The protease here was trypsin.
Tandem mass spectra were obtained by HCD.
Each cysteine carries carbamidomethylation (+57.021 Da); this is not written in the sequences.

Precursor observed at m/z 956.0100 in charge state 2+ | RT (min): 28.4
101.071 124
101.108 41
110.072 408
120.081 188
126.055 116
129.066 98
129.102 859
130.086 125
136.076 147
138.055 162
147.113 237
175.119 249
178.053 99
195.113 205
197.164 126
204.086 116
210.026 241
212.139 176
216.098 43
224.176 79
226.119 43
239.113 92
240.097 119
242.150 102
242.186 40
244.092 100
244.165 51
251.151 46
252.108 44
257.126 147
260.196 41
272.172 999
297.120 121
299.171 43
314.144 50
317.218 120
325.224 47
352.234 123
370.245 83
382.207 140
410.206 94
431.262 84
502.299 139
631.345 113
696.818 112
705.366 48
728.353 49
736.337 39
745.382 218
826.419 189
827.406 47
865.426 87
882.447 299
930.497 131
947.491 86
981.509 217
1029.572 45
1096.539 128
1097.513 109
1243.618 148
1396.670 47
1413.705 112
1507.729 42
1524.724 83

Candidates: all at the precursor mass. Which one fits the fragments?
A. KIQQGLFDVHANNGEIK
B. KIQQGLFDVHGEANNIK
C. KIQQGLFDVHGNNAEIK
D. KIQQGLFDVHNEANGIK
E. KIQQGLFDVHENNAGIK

D - KIQQGLFDVHNEANGIK.

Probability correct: 99%
Peak labels: 101.071 [immonium Q], 101.108 [a1], 110.072 [immonium H], 120.081 [immonium F], 129.102 [y1-H2O], 130.086 [y1-NH3], 147.113 [y1], 216.098 [internal NE-CO], 224.176 [b2-H2O], 242.150 [internal IQ], 242.186 [b2], 244.092 [internal NE], 252.108 [internal HN], 257.126 [internal QQ], 260.196 [y2], 299.171 [internal QGL], 314.144 [internal QQG], 317.218 [y3], 352.234 [b3-H2O], 370.245 [b3], 431.262 [y4], 502.299 [y5], 631.345 [y6], 705.366 [b12++], 728.353 [y7-NH3], 745.382 [y7], 826.419 [b15++], 865.426 [y8-NH3], 882.447 [y8], 930.497 [b8], 947.491 [precursor-NH3++], 981.509 [y9], 1029.572 [b9], 1096.539 [y10], 1243.618 [y11], 1396.670 [y13-NH3], 1413.705 [y13], 1524.724 [y14-NH3]